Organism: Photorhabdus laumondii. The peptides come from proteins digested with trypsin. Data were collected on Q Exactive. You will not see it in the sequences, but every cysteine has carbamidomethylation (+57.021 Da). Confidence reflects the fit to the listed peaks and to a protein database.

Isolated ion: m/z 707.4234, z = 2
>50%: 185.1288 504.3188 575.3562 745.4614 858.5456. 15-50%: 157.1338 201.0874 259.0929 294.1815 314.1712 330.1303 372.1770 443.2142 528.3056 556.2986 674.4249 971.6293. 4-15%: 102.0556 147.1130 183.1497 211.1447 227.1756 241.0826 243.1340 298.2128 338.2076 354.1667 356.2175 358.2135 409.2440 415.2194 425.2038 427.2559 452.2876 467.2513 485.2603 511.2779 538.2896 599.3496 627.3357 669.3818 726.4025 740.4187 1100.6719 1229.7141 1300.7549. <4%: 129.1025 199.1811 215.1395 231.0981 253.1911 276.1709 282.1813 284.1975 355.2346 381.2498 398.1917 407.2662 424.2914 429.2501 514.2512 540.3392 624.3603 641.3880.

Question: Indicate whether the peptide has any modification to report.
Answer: No modification to report.

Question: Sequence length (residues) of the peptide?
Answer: The peptide has 13 residues.

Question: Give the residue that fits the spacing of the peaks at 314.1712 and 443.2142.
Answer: The interval measures 129.0430 and matches glutamate (E), residue mass 129.0426.

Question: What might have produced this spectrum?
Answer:
  LAEELLAVAPIFK (99%)

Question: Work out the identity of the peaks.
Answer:
m/z 102.0556: immonium E
m/z 129.1025: y1-H2O
m/z 147.1130: y1
m/z 157.1338: a2
m/z 183.1497: int PI-CO
m/z 185.1288: b2
m/z 199.1811: int LL-CO
m/z 201.0874: int AE
m/z 211.1447: int PI
m/z 215.1395: int EL-CO
m/z 227.1756: int LL
m/z 231.0981: int EE-CO
m/z 241.0826: int EE-H2O
m/z 243.1340: int EL
m/z 259.0929: int EE
m/z 276.1709: y2-H2O
m/z 282.1813: int API
m/z 284.1975: int LAV
m/z 294.1815: y2
m/z 298.2128: int LLA
m/z 314.1712: b3
m/z 330.1303: int AEE
m/z 338.2076: int ELL-H2O
m/z 354.1667: int EEL-H2O
m/z 355.2346: int LAVA
m/z 356.2175: int ELL
m/z 358.2135: int PIF
m/z 372.1770: int EEL
m/z 381.2498: int VAPI
m/z 407.2662: y3
m/z 415.2194: a4
m/z 425.2038: b4-H2O
m/z 427.2559: int ELLA
m/z 429.2501: int APIF
m/z 443.2142: b4
m/z 485.2603: int EELL
m/z 504.3188: y4
m/z 528.3056: a5
m/z 538.2896: b5-H2O
m/z 556.2986: b5
m/z 575.3562: y5
m/z 641.3880: a6
m/z 669.3818: b6
m/z 674.4249: y6
m/z 740.4187: b7
m/z 745.4614: y7
m/z 858.5456: y8
m/z 971.6293: y9
m/z 1100.6719: y10
m/z 1229.7141: y11
m/z 1300.7549: y12

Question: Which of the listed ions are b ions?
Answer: b2, b3, b4, b5, b6 and b7.

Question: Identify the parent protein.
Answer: Stringent starvation protein A (sspA, A0A6L9JJN5), residues 132 to 144.

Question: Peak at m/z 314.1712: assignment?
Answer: The ion b3 gives the peak at m/z 314.1712; it corresponds to the first 3 residues (LAE), charge 1+.